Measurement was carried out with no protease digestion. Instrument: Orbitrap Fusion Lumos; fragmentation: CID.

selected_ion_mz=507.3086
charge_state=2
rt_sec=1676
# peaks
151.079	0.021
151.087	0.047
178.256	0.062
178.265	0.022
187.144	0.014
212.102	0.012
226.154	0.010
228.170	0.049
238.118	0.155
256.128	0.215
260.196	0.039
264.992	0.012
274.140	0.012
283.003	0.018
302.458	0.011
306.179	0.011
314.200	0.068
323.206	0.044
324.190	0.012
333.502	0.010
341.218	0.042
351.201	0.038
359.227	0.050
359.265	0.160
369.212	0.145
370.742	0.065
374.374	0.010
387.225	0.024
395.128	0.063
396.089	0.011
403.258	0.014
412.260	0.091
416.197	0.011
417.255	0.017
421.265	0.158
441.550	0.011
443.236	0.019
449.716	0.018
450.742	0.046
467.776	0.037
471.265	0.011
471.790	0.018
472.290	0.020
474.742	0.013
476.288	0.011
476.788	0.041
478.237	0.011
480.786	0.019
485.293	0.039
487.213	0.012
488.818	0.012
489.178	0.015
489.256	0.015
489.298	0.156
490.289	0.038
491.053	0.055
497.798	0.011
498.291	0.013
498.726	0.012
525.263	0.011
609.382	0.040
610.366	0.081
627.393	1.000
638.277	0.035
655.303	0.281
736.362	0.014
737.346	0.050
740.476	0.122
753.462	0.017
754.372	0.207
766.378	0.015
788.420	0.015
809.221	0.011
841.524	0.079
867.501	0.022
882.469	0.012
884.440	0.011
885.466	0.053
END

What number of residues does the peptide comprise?
The peptide has 9 residues.

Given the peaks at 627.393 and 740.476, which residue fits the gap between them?
The gap equals 113.083 and corresponds to leucine or isoleucine (L/I), which has a residue mass of 113.084.

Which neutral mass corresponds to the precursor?
1012.603 Da, i.e. (m/z − 1.00728) × 2.

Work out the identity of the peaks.
417.255 y3, 627.393 y5, 314.200 y5(2+), 740.476 y6, 370.742 y6(2+), 841.524 y7, 421.265 y7(2+), 471.790 y8(2+), 274.140 b3, 387.225 b4, 753.462 b7, 867.501 b8, 610.366 y5-17, 412.260 y7-18(2+), 256.128 b3-18, 369.212 b4-18, 359.227 a4, 472.290 y8(2+) isotope

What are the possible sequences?
ATTLPIRNK
Probability: 0.99

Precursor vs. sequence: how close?
The calculated m/z equals 507.3087; accordingly, the error equals -0.3 ppm.